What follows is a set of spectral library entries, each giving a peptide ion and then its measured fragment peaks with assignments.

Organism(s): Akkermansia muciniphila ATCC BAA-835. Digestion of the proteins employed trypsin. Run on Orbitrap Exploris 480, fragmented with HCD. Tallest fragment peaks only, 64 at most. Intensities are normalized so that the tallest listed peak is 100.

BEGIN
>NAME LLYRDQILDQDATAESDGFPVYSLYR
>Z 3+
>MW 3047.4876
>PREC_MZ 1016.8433
m/z;Int.;Annotation
897.484;100.0;y7
902.508;32.9;b7
1101.565;29.4;y9
1304.636;25.8;y11 iso1
1303.632;25.4;y11
701.363;22.3;y5
1433.662;20.3;y12 iso1
1130.617;18.5;b9
538.299;18.1;y4
1216.594;17.6;y10
1432.668;15.6;y12
129.102;15.5;
999.500;14.7;
1011.872;14.4;
800.414;13.7;b14-NH3++
789.421;13.4;b6
244.093;12.7;int(DQ)
769.888;12.4;
687.363;12.3;b11++
449.246;10.6;y7++
120.081;10.2;immonium F
1504.720;10.0;y13 iso1
985.512;9.7;
1044.547;9.4;y8
359.120;9.1;int(DQD)
1445.745;9.0;b12 iso1
757.418;8.9;
1259.674;8.7;
472.201;8.6;int(LDQD)
799.906;8.6;b14-H2O++
175.119;8.5;y1
809.940;8.4;
1503.714;8.2;y13
338.183;8.2;y2
1008.982;8.0;
1008.503;7.9;
874.516;7.8;a7
1444.746;7.7;b12
136.076;7.7;immonium Y
1258.683;7.6;b10
989.528;7.5;
1032.046;7.4;
982.504;7.4;
946.997;7.4;
169.134;7.2;int(PV-CO)
764.893;7.2;b13-NH3++
199.181;6.8;a2
1434.720;6.7;
1373.708;6.6;b11
1147.555;6.6;
1103.563;6.4;
1141.584;6.3;
1032.528;6.3;
1011.516;6.2;
1298.193;6.2;
911.480;6.1;
451.268;6.0;y3
1605.768;5.9;
639.831;5.9;
101.071;5.8;immonium Q
197.129;5.7;int(PV)
110.071;5.5;
661.368;5.5;b5
457.253;5.4;
END
Conf.: secure, 99%

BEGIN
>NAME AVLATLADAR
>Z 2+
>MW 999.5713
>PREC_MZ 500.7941
m/z;Int.;Annotation
717.388;100.0;y7
646.352;83.9;y6
830.473;83.8;y8
143.118;68.2;a2
288.203;61.7;
171.113;56.4;b2
246.156;54.5;y2
545.304;30.0;y5
432.220;29.9;y4
284.197;28.5;b3
185.129;12.4;int(LA)
699.379;11.4;y7-H2O
175.119;11.3;y1
406.735;11.3;y8-H2O++
157.133;10.5;int(LA-CO)
812.464;10.3;y8-H2O
361.182;7.1;y3
350.193;6.2;y7-H2O++
625.324;6.2;
129.102;6.2;
239.176;5.7;
286.176;5.7;int(LAT)
268.166;5.5;int(LAT-H2O)
430.231;5.2;
462.906;5.0;
355.233;3.7;b4
187.144;3.5;int(TL-CO)
463.241;3.4;
215.138;3.2;int(TL)
483.254;3.1;
185.163;3.1;int(VL-CO)
438.274;3.1;b5-H2O
367.233;3.1;
628.342;2.9;y6-H2O
721.350;2.8;
357.214;2.6;int(ATLA)
213.159;2.6;int(VL)
136.075;2.5;
197.128;2.5;int(TL-H2O)
701.818;2.4;
110.071;2.4;
456.285;2.3;b5
327.239;2.2;a4
371.202;2.2;
602.332;2.1;
415.193;2.1;y4-NH3
344.157;2.1;y3-NH3
314.673;2.0;y6-H2O++
312.192;2.0;
242.150;2.0;
310.681;1.9;
629.327;1.9;y6-NH3
158.092;1.9;y1-NH3
173.092;1.9;int(AT)
701.318;1.8;
568.784;1.7;
339.203;1.7;
170.060;1.7;
229.129;1.6;y2-NH3
353.254;1.6;
665.372;1.6;
381.248;1.5;
251.151;1.5;
567.310;1.5;
END
Conf.: secure, 99%